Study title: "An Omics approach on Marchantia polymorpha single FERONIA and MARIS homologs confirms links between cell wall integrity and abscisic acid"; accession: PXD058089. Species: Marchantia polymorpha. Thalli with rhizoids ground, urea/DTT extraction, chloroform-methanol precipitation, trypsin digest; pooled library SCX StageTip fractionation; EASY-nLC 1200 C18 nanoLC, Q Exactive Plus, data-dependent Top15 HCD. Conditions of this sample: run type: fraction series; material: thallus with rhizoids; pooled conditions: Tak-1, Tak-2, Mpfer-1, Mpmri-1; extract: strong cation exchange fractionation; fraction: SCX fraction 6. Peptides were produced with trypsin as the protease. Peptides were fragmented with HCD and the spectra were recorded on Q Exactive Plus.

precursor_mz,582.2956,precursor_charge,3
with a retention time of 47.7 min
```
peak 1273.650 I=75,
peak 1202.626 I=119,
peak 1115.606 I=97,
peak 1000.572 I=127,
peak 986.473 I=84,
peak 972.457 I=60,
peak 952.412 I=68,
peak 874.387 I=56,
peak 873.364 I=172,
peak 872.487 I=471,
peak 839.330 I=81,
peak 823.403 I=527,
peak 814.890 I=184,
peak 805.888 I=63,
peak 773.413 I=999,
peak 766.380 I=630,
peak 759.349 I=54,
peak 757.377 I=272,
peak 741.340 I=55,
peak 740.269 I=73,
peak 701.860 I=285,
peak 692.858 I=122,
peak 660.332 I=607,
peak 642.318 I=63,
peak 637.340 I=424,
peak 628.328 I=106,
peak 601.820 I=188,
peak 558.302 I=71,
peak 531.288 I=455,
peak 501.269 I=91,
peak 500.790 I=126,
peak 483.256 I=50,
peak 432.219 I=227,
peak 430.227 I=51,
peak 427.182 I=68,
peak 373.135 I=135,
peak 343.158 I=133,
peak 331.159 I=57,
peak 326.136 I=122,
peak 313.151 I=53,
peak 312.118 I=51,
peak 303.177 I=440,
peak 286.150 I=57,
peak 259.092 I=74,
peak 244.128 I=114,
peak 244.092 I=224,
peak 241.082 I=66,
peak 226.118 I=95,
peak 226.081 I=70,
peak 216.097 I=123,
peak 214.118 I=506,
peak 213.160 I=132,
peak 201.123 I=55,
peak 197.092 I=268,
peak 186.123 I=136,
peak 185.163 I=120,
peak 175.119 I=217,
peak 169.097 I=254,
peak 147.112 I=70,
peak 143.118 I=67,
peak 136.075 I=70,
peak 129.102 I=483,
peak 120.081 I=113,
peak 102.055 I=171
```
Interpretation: VNEEASDKVLEVEQR (confidence 0.99)
PTMs: none
Elemental formula: C72H121N21O29
Mass error: +0.6 ppm
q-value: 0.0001
Observed mass: 1743.865 Da
Residues the ladder does not order: none
Labelled peaks:
y6 773.413
y13²⁺ 766.380
y5 660.332
y14²⁺ 823.403
b2 214.118
y7 872.487
y4 531.288
y2 303.177
y11²⁺ 637.340
y12²⁺ 701.860
y13-H2O²⁺ 757.377
b2-NH3 197.092
y3 432.219
NE internal 244.092
y1 175.119
y10²⁺ 601.820
y14-NH3²⁺ 814.890
immonium E 102.055
a2 186.123
NEE internal 373.135
b3 343.158
VL internal 213.160
y8 1000.572
y8²⁺ 500.790
NE-CO internal 216.097
y12-H2O²⁺ 692.858
b3-NH3 326.136
VL-CO internal 185.163
y10 1202.626
DK internal 244.128
y11-H2O²⁺ 628.328
y9 1115.606
EE internal 259.092
y9²⁺ 558.302
NE-H2O internal 226.081
EE-H2O internal 241.082
y5-H2O 642.318
b9 972.457
y2-NH3 286.150
SDK internal 331.159
SDK-H2O internal 313.151
SDKV internal 430.227